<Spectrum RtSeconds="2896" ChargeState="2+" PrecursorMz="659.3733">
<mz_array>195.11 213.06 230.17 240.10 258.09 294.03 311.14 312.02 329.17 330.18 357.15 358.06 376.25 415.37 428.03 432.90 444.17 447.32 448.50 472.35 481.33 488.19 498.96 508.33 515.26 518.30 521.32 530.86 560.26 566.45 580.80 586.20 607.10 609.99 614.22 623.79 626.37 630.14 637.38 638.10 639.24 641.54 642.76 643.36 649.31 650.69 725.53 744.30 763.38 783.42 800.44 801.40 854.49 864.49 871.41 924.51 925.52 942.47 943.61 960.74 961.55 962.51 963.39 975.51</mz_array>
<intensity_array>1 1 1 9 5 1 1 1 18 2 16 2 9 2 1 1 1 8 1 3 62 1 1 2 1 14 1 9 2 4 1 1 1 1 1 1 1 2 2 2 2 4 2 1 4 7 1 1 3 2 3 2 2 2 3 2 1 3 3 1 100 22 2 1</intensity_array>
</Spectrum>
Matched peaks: 376.25 y1 +K[+229.1629], 447.32 y2 +A, 518.30 y3 +A, 649.31 y4 +M, 763.38 y5 +N, 961.55 y7 +PT, 481.33 y7(2+), 530.86 y8(2+) +V, 566.45 y9(2+) +A, 258.09 b3 +VSA, 357.15 b4 +V, 800.44 b8, 871.41 b9 +A, 942.47 b10 +A, 943.61 y7-18, 472.35 y7-18(2+), 240.10 b3-18, 329.17 a4, 358.06 b4 iso1, 448.50 y2 iso1, 801.40 b8 iso1, 962.51 y7 iso1
Ranked matches:
  VSAVPTNMAAK[+229.1629] (99%)
Modified residues: a TMT 6/10/11-plex tag on K11
Chemical formula: C54[13C]4H101N14[15N]O17S
Calculated monoisotopic mass: 1316.7325 Da
Precursor error: -0.4 ppm
Backbone bonds with an ion: 8 of 10
Precursor neutral mass: 1316.732 Da

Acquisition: Sample from Homo sapiens. Proteolysis: trypsin. These are CID spectra acquired on Orbitrap Fusion Lumos. The fragment scans are low resolution (about ±0.5 m/z).